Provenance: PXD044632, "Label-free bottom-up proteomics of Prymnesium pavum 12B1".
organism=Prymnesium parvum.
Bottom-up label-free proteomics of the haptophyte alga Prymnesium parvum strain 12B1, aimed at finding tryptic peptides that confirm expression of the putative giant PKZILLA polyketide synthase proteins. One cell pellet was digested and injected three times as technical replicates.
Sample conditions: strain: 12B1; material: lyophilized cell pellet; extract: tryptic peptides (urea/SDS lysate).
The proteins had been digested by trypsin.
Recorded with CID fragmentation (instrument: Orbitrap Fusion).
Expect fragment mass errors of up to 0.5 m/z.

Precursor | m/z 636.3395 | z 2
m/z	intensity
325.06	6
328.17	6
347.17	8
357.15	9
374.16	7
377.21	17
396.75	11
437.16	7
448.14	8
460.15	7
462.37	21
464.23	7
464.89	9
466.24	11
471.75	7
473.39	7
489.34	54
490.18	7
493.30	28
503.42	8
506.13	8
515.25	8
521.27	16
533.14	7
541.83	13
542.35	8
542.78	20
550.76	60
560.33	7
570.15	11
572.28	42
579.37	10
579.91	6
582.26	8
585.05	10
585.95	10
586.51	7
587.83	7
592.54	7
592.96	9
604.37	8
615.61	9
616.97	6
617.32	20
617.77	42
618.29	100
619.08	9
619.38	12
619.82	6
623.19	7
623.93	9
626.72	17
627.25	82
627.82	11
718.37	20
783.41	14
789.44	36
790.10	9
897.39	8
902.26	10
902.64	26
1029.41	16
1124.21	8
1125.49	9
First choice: GNPTLATKPMNK
ID confidence: 0.99
PTMs: none; Chemical formula: C54H94N16O17S; Error: -4.6 ppm; Matched intensity: 34%; Backbone bonds with an ion: 7 of 11; From protein: Magnesium transporter (AB1Y20_006718, A0AB34J1L0); Protein positions: 466-477; Protein's organism: Prymnesium parvum; Neutral mass: 1270.664 Da
Ions assigned: y3-H2O = 374.16; b5-NH3 = 466.24; y4 = 489.34; y4 isotope = 490.18; y10(2+) = 550.76; y5 = 617.32; prec-H2O(2+) = 627.25; y6 = 718.37; b8 = 783.41; y7 = 789.44; y8 = 902.64; b11 = 1125.49